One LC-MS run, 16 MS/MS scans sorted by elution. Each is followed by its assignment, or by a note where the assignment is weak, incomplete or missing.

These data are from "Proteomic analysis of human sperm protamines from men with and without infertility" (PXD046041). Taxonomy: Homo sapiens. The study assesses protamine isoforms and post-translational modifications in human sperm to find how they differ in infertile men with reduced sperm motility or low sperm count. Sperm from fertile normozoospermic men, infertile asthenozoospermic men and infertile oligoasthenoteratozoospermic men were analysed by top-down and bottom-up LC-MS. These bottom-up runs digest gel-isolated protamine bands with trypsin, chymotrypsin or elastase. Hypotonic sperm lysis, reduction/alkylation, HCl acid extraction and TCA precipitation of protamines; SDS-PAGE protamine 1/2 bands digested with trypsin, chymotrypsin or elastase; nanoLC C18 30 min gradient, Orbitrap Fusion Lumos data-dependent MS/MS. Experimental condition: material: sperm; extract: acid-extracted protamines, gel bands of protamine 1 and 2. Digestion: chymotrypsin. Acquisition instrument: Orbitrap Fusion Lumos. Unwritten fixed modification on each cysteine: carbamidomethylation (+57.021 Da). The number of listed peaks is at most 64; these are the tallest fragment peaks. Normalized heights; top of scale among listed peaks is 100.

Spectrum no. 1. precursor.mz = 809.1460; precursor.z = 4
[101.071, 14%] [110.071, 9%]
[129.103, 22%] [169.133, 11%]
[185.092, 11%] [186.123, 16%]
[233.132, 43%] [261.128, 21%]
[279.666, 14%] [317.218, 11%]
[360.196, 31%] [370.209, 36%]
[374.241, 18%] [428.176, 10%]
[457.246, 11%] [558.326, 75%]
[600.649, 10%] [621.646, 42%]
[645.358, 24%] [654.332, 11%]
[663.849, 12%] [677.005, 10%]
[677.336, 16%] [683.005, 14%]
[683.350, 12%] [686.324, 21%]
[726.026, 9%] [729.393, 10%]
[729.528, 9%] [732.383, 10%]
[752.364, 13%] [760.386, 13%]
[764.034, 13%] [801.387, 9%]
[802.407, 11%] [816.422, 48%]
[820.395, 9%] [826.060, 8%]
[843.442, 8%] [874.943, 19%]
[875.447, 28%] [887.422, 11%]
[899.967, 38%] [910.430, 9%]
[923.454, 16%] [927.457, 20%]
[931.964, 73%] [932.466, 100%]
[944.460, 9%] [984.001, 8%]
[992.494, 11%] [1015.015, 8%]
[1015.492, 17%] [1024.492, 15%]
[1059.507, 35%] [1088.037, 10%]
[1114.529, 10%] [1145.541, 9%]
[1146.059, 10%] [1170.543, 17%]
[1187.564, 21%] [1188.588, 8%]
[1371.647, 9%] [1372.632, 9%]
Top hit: M(+15.99)IVIHHKGGQAHHGTQNPSQDQGNSPSGKGL - 90%
Mods: oxidation on M1; Precursor mass error: +0.1 ppm; Explained intensity: 73%; Species: Homo sapiens; Observed mass: 3232.555 Da
Matched peaks: {"b17++ iso1": 932.466, "y6": 558.326, "b17++": 931.964, "y9": 816.422, "a2": 233.132, "b17+++": 621.646, "internal PSGK": 370.209, "y11": 1059.507, "b3": 360.196, "b16++ iso1": 875.447, "y7": 645.358, "y12": 1187.564, "y14++": 686.324, "b2": 261.128, "y10-NH3": 927.457, "b16++": 874.943, "y4": 374.241, "b19-NH3++": 1015.492, "y12-NH3": 1170.543, "internal KG": 186.123, "b17-NH3++": 923.454, "Q immonium": 101.071, "b19+++": 683.005, "y6++": 279.666, "b21+++": 764.034, "b14++": 760.386, "internal PS": 185.092, "y3": 317.218, "b15-NH3++": 802.407, "b20++": 1088.037, "b6-H2O": 729.393, "internal PSQD": 428.176, "b21++": 1145.541, "y14": 1371.647, "H immonium": 110.071, "y27-NH3++": 1372.632}

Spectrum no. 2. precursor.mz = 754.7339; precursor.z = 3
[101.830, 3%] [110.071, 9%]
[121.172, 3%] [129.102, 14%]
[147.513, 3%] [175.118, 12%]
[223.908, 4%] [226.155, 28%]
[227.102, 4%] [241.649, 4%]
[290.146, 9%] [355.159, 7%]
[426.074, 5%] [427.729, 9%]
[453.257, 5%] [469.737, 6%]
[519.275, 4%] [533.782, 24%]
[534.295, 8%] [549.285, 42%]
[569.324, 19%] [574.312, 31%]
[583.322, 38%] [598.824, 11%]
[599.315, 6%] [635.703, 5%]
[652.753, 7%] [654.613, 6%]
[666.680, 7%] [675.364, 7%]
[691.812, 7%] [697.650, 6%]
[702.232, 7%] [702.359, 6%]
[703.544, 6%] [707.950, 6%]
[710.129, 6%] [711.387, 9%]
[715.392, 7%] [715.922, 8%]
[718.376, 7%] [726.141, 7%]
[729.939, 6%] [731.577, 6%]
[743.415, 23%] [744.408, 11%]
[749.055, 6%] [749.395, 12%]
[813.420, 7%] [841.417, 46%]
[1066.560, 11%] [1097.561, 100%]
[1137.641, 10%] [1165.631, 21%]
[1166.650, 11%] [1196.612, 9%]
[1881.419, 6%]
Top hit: KRDQSPEPKVPEQPVKEDR - 90%
Mods: none; Precursor mass error: +1.5 ppm; Explained intensity: 67%; Species: Homo sapiens; Observed mass: 2261.180 Da
Matched peaks: {"y9": 1097.561, "b7": 841.417, "y9++": 549.285, "b10++": 583.322, "b10-H2O++": 574.312, "internal PK": 226.155, "b9++": 533.782, "y6": 743.415, "b10": 1165.631, "y1": 175.118, "p-NH3+++ iso1": 749.395, "y10++": 598.824, "b9": 1066.560, "a10": 1137.641, "y2": 290.146, "y10": 1196.612, "y12++": 711.387, "y7-NH3++": 427.729, "a7": 813.420, "internal PEQ": 355.159, "p-NH3+++": 749.055, "b8++": 469.737, "internal PE": 227.102}

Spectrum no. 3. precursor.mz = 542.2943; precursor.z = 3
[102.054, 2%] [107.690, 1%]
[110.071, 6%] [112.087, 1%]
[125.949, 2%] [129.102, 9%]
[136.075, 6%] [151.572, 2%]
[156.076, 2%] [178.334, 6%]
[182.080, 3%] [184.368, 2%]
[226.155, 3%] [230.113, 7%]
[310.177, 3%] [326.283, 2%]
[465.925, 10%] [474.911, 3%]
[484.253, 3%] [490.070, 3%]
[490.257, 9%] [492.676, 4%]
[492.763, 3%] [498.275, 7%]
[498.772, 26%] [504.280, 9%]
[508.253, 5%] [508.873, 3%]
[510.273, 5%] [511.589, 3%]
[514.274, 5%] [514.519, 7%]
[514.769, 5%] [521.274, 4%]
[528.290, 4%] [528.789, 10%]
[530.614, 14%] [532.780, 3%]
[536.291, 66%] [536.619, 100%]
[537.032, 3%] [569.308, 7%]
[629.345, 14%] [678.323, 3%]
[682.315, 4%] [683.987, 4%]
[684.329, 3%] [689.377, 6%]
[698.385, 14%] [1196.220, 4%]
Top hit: IRFPDRRDNPKPN - 70%
Observed mass: 1623.861 Da
Matched peaks: {"p-NH3+++": 536.619, "p-H2O+++": 536.291, "y8++": 498.772, "b5": 629.345, "b11++": 698.385, "b8++": 528.789, "y8-NH3++": 490.257, "y2": 230.113, "y5": 569.308, "b11-H2O++": 689.377, "y6": 684.329, "internal PK": 226.155, "R-NH3 immonium": 112.087}

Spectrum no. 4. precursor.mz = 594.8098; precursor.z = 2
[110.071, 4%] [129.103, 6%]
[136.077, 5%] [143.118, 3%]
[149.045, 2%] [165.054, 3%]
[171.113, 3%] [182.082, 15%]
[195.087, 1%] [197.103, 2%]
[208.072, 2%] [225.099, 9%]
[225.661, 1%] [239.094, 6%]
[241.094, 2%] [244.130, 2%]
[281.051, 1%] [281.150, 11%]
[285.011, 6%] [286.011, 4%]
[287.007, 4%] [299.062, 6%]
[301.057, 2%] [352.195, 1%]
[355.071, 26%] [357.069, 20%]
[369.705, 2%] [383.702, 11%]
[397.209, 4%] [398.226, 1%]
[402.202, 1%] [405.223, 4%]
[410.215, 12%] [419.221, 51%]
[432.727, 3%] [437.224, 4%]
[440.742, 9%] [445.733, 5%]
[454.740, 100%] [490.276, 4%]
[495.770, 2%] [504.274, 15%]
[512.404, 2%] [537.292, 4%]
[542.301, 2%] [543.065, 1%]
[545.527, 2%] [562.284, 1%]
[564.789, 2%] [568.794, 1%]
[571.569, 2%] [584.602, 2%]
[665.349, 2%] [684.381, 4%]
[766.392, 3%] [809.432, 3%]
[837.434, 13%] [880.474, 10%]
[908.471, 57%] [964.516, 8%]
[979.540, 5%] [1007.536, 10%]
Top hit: SHGRVGATAAVY - 99%
Mods: none; Precursor mass error: +0.3 ppm; Explained intensity: 71%; Observed mass: 1187.605 Da
Matched peaks: {"b10++": 454.740, "b10": 908.471, "b9++": 419.221, "b11++": 504.274, "y1": 182.082, "b9": 837.434, "b9-H2O++": 410.215, "b8++": 383.702, "y2": 281.150, "b11": 1007.536, "a10": 880.474, "b2": 225.099, "y10": 964.516, "Y immonium": 136.077, "b10-H2O++": 445.733, "a11": 979.540, "b5": 537.292, "H immonium": 110.071, "internal AV-CO": 143.118, "internal AV": 171.113, "b8": 766.392, "b7": 665.349, "internal ATA": 244.130, "a2": 197.103, "internal HG": 195.087}

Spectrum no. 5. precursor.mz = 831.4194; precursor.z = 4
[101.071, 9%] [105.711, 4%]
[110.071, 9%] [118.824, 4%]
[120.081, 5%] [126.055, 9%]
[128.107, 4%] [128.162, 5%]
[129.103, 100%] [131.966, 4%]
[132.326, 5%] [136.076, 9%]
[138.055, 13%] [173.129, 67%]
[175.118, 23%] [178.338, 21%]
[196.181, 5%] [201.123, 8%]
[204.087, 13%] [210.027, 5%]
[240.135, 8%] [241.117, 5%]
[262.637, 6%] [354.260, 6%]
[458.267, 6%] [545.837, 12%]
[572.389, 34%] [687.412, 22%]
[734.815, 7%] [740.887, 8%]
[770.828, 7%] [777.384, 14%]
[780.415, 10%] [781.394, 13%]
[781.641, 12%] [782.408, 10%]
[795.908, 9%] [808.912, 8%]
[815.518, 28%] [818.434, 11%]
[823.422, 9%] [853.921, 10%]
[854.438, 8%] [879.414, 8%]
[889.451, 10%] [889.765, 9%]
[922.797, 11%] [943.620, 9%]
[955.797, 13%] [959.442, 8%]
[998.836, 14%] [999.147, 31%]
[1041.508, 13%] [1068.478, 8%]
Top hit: TVKETVCPRTTQQSPEDCDFKKDGLVKR - 90%
Mods: only the fixed ones; Precursor mass error: +1.2 ppm; Explained intensity: 41%; Species: Homo sapiens; Observed mass: 3321.648 Da
Matched peaks: {"a2": 173.129, "y5": 572.389, "y7": 815.518, "y1": 175.118, "y6": 687.412, "y25+++": 998.836, "y24+++": 955.797, "y26+++": 1041.508, "y9++": 545.837, "y14++": 853.921, "y8": 943.620, "Q immonium": 101.071, "b22+++": 879.414, "y12++": 740.887, "b2": 201.123, "b14++": 808.912, "b4": 458.267, "F immonium": 120.081}

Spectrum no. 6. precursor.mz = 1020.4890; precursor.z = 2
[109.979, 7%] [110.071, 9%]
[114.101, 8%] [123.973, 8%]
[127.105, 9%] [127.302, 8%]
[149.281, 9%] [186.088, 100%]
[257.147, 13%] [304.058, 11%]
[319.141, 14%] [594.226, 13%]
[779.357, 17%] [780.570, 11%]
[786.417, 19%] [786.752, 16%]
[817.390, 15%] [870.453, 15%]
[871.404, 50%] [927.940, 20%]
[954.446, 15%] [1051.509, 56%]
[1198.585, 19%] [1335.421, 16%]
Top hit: GQLPSGSSQFPHGQKGQHY - 90%
Mods: none; Precursor mass error: +1.2 ppm; Explained intensity: 66%; Species: Homo sapiens; Observed mass: 2038.963 Da
Matched peaks: {"b2": 186.088, "y9": 1051.509, "y16++": 871.404, "y17++": 927.940, "y10": 1198.585, "y14++": 779.357, "y7": 817.390, "y8": 954.446, "y2": 319.141, "H immonium": 110.071}

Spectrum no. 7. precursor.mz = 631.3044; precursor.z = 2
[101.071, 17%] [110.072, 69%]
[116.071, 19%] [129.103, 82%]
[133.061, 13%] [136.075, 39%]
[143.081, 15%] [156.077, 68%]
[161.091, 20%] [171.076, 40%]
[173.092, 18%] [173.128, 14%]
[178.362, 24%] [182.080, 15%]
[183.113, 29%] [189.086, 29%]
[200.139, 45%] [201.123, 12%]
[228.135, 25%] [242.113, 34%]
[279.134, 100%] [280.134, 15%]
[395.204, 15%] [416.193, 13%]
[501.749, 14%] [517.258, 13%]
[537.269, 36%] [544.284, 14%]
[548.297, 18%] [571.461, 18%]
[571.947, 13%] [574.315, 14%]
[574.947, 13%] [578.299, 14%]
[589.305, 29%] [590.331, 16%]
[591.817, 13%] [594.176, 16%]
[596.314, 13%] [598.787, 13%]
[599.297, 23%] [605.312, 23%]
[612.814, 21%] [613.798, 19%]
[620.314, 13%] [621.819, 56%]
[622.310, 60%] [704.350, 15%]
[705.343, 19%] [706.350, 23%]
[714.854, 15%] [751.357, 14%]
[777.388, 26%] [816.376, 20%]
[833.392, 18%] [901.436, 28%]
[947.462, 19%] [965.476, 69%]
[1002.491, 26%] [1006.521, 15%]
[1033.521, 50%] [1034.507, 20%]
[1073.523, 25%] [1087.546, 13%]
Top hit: STATDLEKHPY - 99%
Mods: none; Precursor mass error: -3.5 ppm; Explained intensity: 39%; Species: Homo sapiens; Observed mass: 1260.594 Da
Matched peaks: {"y2": 279.134, "b9-H2O": 965.476, "H immonium": 110.072, "p-H2O++": 622.310, "b2-H2O": 171.076, "Y immonium": 136.075, "y9++": 537.269, "b3-H2O": 242.113, "b2": 189.086, "y7": 901.436, "y8": 1002.491, "y9": 1073.523, "a2": 161.091, "internal EKH": 395.204, "y1": 182.080, "y8++": 501.749, "y4": 544.284, "y3": 416.193}

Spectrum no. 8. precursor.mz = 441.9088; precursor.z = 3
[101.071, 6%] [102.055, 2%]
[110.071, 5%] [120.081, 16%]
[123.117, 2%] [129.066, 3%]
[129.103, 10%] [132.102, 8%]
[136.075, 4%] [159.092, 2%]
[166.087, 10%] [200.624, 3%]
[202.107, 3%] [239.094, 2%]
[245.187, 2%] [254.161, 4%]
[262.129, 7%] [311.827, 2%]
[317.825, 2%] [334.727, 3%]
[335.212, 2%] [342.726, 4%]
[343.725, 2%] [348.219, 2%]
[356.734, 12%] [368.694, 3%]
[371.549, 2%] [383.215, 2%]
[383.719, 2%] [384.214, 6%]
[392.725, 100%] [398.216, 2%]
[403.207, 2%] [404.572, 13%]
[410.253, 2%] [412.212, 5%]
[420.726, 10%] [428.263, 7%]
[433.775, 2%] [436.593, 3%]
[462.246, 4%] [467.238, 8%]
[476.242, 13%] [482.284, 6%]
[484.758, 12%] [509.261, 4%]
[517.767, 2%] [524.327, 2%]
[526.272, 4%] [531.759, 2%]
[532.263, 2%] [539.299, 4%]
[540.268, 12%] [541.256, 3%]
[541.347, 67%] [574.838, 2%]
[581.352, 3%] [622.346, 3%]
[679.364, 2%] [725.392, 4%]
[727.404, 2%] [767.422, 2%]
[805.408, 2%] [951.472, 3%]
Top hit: SQRHLGGSQQLL - 99%
Mods: none; Precursor mass error: -0.7 ppm; Explained intensity: 18%; Species: Homo sapiens; Observed mass: 1322.705 Da
Matched peaks: {"b9++": 476.242, "b10++": 540.268, "b9-H2O++": 467.238, "y1": 132.102, "Q immonium": 101.071, "H immonium": 110.071, "b8++": 412.212, "b4": 509.261, "b7++": 368.694, "b5": 622.346, "b9": 951.472, "b8-H2O++": 403.207, "b6": 679.364, "y2": 245.187, "b10-NH3++ iso1": 532.263, "b10-NH3++": 531.759, "b8-H2O": 805.408}

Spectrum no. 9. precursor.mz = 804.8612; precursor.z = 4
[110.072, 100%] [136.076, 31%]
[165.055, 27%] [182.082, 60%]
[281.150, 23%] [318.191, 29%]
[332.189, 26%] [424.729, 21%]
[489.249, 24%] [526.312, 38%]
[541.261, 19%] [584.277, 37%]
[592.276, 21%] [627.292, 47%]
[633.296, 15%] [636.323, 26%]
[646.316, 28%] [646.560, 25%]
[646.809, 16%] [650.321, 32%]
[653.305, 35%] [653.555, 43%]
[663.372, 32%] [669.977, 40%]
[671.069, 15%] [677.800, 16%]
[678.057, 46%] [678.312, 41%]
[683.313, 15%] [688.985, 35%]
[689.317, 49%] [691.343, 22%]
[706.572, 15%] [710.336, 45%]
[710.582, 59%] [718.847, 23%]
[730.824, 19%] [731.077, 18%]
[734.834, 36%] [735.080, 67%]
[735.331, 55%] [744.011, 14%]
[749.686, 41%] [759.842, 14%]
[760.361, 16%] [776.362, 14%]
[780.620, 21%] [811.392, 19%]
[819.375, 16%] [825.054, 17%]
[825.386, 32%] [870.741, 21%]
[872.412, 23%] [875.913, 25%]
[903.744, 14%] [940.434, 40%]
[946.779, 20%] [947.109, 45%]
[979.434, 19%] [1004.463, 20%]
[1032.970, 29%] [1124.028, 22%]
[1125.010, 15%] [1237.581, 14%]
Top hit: RQQLHGQEQGHHGQEEQGLS(+79.97)PEHVEVY - 95%
Mods: phosphorylation on S20; Precursor mass error: -0.4 ppm; Explained intensity: 50%; Species: Homo sapiens; Observed mass: 3215.416 Da
Matched peaks: {"H immonium": 110.072, "y1": 182.082, "b18+++ iso1": 689.317, "b16+++": 627.292, "b12-NH3++": 710.336, "b16++": 940.434, "b17+++": 669.977, "b4": 526.312, "b15+++": 584.277, "b18+++": 688.985, "b11++": 650.321, "b5": 663.372, "Y immonium": 136.076, "b18++": 1032.970, "y5": 646.316, "b5++": 332.189, "b15++": 875.913, "b8++": 489.249, "y7": 872.412, "y2": 281.150, "b12++": 718.847, "b20-H3PO4++": 1124.028, "internal PEHVEV": 691.343, "b7++": 424.729, "internal PEHVE": 592.276, "b17++": 1004.463, "b14+++": 541.261, "b14++": 811.392, "b25+++": 979.434}

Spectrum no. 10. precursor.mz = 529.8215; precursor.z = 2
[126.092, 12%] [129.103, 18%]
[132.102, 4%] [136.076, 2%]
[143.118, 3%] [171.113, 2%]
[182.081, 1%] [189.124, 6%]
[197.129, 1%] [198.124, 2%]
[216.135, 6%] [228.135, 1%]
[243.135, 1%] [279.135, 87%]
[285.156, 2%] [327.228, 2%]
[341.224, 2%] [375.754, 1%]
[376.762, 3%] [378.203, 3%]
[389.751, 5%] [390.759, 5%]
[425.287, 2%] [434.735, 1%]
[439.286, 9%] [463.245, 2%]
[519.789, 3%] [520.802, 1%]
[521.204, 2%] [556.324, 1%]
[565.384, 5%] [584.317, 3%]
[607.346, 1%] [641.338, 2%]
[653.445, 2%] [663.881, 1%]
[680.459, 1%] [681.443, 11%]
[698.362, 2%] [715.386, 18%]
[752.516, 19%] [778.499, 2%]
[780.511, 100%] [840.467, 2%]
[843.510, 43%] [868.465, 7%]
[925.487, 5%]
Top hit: SKPRLVVPY - 98%
Mods: none; Precursor mass error: +0.0 ppm; Explained intensity: 72%; Species: Homo sapiens; Observed mass: 1057.628 Da
Matched peaks: {"b7": 780.511, "y2": 279.135, "y7": 843.510, "a7": 752.516, "b6": 681.443, "b8++": 439.286, "b2": 216.135, "b7++": 390.759, "internal PRLVV": 565.384, "y3": 378.203, "a6": 653.445, "b6++": 341.224, "b2-H2O": 198.124, "Y immonium": 136.076, "internal VP": 197.129, "y1": 182.081}

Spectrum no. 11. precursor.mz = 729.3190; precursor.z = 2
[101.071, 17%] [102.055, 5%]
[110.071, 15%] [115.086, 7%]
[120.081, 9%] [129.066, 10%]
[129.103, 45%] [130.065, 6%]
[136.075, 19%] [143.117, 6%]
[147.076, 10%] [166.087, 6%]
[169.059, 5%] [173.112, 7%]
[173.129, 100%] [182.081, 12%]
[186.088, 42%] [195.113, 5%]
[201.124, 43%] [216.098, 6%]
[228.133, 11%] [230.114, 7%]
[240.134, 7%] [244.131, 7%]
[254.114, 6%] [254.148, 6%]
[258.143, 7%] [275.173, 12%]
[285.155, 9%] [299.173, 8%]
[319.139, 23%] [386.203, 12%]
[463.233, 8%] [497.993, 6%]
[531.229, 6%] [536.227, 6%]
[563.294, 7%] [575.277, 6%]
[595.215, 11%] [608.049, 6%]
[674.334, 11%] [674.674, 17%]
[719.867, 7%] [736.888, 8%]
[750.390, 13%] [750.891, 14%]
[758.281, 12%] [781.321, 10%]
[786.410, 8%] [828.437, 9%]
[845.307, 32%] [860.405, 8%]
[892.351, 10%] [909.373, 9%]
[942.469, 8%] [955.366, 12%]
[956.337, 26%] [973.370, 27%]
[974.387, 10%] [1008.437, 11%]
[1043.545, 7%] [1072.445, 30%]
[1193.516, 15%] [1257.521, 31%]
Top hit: SIGQVQSYM(+15.99)EHY - 99%
Mods: oxidation on M9; Precursor mass error: -4.0 ppm; Explained intensity: 62%; Species: Homo sapiens; Observed mass: 1456.623 Da
Matched peaks: {"a2": 173.129, "b2": 201.124, "internal GQ": 186.088, "y6": 845.307, "y10": 1257.521, "y8": 1072.445, "y7": 973.370, "y7-NH3": 956.337, "y2": 319.139, "Y immonium": 136.075, "Q immonium": 101.071, "H immonium": 110.071, "y10-CH4SO": 1193.516, "b4": 386.203, "y1": 182.081, "y7-H2O": 955.366, "y5": 758.281, "internal QV": 228.133, "y8-CH4SO": 1008.437, "y4": 595.215, "internal GQV": 285.155, "y7-CH4SO": 909.373, "internal IGQ": 299.173, "b3": 258.143, "b3-H2O": 240.134, "internal QS": 216.098, "E immonium": 102.055}

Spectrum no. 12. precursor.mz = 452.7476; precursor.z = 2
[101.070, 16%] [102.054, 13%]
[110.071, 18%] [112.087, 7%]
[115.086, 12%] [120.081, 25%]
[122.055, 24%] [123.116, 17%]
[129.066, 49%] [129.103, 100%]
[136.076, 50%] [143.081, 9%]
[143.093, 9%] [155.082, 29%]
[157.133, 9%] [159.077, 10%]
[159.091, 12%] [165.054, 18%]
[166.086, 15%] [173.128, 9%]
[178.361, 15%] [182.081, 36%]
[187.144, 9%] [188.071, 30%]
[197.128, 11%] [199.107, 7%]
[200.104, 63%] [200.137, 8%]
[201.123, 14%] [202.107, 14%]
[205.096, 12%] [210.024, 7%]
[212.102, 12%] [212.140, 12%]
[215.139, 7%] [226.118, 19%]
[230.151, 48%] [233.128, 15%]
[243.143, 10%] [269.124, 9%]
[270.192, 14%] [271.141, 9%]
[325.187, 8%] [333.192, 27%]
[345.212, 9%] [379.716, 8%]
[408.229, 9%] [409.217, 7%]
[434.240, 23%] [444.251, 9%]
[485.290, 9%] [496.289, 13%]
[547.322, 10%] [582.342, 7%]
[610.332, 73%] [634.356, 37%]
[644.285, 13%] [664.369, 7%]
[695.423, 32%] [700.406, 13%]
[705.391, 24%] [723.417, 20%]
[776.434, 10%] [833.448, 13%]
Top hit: AGAASLTKW - 99%
Mods: none; Precursor mass error: -0.8 ppm; Explained intensity: 28%; Species: Homo sapiens; Observed mass: 903.481 Da
Matched peaks: {"b3": 200.104, "b2": 129.066, "y5": 634.356, "y2": 333.192, "y6": 705.391, "y3": 434.240, "a2": 101.070, "b8": 700.406, "y8": 833.448, "y1": 205.096, "W immonium": 159.091, "y4": 547.322, "a4": 243.143, "y7": 776.434, "b4": 271.141, "y8-H2O++": 408.229, "y7-H2O++": 379.716}

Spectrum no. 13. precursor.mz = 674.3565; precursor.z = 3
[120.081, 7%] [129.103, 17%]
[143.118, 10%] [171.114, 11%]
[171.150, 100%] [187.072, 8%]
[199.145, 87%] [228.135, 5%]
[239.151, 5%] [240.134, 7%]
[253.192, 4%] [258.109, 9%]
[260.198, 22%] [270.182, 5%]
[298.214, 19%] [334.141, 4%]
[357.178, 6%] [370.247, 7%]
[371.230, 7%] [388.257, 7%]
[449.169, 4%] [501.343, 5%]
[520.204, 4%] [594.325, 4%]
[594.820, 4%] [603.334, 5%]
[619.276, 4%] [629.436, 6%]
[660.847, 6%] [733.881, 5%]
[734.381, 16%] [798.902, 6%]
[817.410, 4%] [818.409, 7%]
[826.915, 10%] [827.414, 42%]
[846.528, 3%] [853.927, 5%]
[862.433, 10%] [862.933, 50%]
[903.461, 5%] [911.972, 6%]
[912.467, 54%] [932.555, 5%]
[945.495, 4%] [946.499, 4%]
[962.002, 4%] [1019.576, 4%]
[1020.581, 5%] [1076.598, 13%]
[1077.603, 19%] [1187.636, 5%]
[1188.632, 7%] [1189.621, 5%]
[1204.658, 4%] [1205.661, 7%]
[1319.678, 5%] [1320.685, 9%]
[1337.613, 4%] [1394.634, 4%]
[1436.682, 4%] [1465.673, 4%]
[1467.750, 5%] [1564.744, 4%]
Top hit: VVVAGEFDQGSSSEKIQKL - 99%
Mods: none; Precursor mass error: -0.0 ppm; Explained intensity: 60%; Species: Bos taurus; Observed mass: 2020.048 Da
Matched peaks: {"a2": 171.150, "b2": 199.145, "y2": 260.198, "b3": 298.214, "y10": 1076.598, "internal VA": 171.114, "internal VA-CO": 143.118, "y16++": 862.433, "y15++": 826.915, "internal AGE": 258.109, "internal GE": 187.072, "y15-NH3++": 818.409, "F immonium": 120.081, "y3-H2O": 370.247, "y3-NH3": 371.230, "y3": 388.257, "y11-NH3 iso1": 1188.632, "y17++": 911.972, "internal VAGE": 357.178, "y5": 629.436, "internal VAG": 228.135, "y8": 932.555, "y12": 1319.678, "y16-NH3++": 853.927, "y11-NH3": 1187.636, "y13++": 733.881, "internal VVA": 270.182, "y17-NH3++": 903.461, "y9 iso1": 1020.581, "y4": 501.343, "y9": 1019.576, "y11": 1204.658, "internal EFDQ": 520.204, "internal GEFD": 449.169, "b18++": 945.495, "b8": 817.410, "y11-NH3++": 594.325, "internal GEF": 334.141}

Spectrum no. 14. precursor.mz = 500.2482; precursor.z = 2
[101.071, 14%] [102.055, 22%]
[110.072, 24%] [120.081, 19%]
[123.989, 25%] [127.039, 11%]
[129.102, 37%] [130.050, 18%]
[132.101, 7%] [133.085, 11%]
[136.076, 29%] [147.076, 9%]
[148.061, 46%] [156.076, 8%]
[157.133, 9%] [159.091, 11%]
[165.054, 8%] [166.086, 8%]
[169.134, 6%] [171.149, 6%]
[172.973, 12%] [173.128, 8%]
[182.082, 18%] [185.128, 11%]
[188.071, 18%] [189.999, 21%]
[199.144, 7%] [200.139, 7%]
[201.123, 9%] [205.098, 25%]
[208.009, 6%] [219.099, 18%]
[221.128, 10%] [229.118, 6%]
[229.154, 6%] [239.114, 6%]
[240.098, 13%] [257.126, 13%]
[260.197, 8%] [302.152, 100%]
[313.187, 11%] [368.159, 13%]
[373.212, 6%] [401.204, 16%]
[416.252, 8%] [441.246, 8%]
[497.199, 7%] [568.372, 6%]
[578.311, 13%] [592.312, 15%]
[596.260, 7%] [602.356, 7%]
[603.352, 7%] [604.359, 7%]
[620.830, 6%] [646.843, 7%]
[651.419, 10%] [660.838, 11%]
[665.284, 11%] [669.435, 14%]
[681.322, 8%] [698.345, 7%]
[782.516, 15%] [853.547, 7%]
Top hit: LAQQQEPW - 99%
Mods: none; Precursor mass error: -0.3 ppm; Explained intensity: 26%; Species: Homo sapiens; Observed mass: 998.482 Da
Matched peaks: {"y2": 302.152, "y1": 205.098, "E immonium": 102.055, "Q immonium": 101.071, "b3": 313.187, "W immonium": 159.091, "b2": 185.128, "a2": 157.133, "b4": 441.246, "b6-NH3": 681.322, "b6": 698.345}

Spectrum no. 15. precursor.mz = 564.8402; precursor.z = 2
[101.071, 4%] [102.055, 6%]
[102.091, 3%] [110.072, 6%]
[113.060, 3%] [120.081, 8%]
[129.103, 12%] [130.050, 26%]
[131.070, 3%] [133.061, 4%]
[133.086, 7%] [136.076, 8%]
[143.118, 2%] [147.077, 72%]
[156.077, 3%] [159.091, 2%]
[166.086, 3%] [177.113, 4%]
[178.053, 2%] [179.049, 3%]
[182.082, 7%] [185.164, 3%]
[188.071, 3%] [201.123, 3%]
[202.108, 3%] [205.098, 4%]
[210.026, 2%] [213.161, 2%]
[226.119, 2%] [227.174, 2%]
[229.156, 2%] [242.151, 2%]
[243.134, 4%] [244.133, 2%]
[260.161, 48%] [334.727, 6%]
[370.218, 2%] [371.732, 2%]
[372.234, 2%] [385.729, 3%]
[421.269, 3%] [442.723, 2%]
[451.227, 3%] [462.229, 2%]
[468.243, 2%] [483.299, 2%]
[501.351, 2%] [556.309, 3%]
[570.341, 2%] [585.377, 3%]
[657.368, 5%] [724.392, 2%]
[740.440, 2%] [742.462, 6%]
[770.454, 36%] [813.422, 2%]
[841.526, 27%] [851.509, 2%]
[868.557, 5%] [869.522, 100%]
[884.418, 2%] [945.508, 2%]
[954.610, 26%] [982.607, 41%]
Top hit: VNRLSSLVIQ - 99%
Mods: none; Precursor mass error: -0.4 ppm; Explained intensity: 73%; Species: Homo sapiens; Observed mass: 1127.666 Da
Matched peaks: {"b8": 869.522, "y1": 147.077, "y2": 260.161, "b9": 982.607, "b7": 770.454, "a8": 841.526, "y1-NH3": 130.050, "a9": 954.610, "a7": 742.462, "b6": 657.368, "Q immonium": 101.071, "y2-NH3": 243.134, "b7++": 385.729, "internal LS": 201.123, "internal LV-CO": 185.164, "y2-H2O": 242.151, "b5": 570.341, "b3": 370.218, "internal LV": 213.161, "b8-H2O": 851.509}

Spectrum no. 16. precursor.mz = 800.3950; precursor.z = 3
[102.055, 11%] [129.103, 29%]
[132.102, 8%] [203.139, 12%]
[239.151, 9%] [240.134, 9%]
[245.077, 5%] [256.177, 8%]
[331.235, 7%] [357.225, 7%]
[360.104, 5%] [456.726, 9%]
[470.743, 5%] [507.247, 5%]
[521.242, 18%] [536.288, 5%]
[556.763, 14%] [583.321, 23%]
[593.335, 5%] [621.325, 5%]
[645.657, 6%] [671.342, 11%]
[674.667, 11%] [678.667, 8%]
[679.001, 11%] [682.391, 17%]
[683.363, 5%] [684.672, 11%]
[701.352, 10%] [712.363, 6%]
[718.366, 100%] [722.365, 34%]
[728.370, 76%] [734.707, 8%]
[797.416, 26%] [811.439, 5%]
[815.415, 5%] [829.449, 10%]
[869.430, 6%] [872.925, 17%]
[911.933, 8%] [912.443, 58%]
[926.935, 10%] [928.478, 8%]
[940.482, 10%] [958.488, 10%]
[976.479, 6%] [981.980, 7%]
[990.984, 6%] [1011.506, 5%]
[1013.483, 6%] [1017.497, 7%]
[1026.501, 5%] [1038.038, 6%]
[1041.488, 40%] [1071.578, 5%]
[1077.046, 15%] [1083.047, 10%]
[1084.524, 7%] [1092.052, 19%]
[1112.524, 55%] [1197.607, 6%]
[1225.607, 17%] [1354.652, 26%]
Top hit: no peptide assigned
Observed mass: 2398.163 Da